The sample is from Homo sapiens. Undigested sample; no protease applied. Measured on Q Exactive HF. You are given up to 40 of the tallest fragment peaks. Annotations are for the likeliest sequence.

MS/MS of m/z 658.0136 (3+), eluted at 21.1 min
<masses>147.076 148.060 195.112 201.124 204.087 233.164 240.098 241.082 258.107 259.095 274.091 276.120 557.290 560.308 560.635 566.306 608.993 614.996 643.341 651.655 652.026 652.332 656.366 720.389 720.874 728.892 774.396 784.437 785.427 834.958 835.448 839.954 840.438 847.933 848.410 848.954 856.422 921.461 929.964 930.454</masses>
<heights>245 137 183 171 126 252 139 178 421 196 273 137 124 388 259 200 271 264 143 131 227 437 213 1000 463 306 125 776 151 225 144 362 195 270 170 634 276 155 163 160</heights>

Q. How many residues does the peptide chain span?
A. The peptide is 17 residues long.

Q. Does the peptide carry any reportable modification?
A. Negative.

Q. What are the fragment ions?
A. {"y1": 148.060, "a2": 233.164, "y2-H2O": 258.107, "y2-NH3": 259.095, "y2": 276.120, "b10^2": 557.290, "p-NH3^3": 652.332, "b12^2": 656.366, "b13^2": 720.389, "b14^2": 784.437, "b15-H2O^2": 839.954, "b15-NH3^2": 840.438, "y15-NH3^2": 847.933, "b15^2": 848.954, "y15^2": 856.422, "y16-NH3^2": 921.461, "y16^2": 929.964, "y16^2 iso1": 930.454}

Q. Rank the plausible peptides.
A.
1) IFGGARPREEVVQKEQE [99%]

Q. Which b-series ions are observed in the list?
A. b10, b12, b13, b14 and b15.

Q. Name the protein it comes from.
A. Eukaryotic translation initiation factor 4H (EIF4H, Q15056), residues 232 to 248.

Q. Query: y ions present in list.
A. y1, y2, y15 and y16.